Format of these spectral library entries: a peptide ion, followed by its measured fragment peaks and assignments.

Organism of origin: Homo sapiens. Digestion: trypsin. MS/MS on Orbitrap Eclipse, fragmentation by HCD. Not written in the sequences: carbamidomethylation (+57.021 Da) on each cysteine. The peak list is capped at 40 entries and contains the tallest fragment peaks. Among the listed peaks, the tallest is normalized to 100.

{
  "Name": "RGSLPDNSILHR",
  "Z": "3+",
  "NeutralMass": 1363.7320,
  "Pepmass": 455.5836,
  "peaks": [[120.081, 5], [129.102, 14], [134.384, 5], [136.075, 5], [175.118, 24, "y1"], [201.123, 6], [202.512, 4], [209.139, 10], [229.025, 18], [244.165, 6], [253.095, 5], [264.106, 5], [292.103, 25], [310.114, 49], [311.168, 4], [327.126, 4], [361.212, 9, "y6-H2O++"], [370.213, 68, "y6++"], [402.249, 8], [405.703, 9], [409.178, 9], [414.247, 10, "b4"], [416.722, 19], [425.259, 10, "y3"], [427.728, 11, "y7++"], [438.222, 5], [438.720, 11], [447.232, 26], [463.205, 8], [486.266, 6], [503.292, 98], [538.344, 4, "y4"], [588.372, 5], [600.263, 9], [602.360, 100], [615.292, 5], [626.321, 5, "b6"], [666.438, 5], [713.349, 7], [739.424, 9, "y6"]]
}
Probability correct: 0.99

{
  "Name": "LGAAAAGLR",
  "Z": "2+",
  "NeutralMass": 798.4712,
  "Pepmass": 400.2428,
  "peaks": [[120.081, 38], [129.102, 21], [136.076, 18], [143.118, 99, "a2"], [171.114, 61, "b2"], [175.119, 31, "y1"], [185.165, 33], [229.018, 24], [229.043, 27], [242.150, 21, "b3"], [321.922, 62], [341.522, 18], [360.219, 17], [382.000, 17], [416.261, 43, "y4"], [438.496, 17], [483.809, 19], [487.296, 54, "y5"], [558.338, 50, "y6"], [588.331, 39], [590.309, 20], [629.371, 100, "y7"], [687.411, 31], [836.132, 17]]
}
Probability correct: 0.98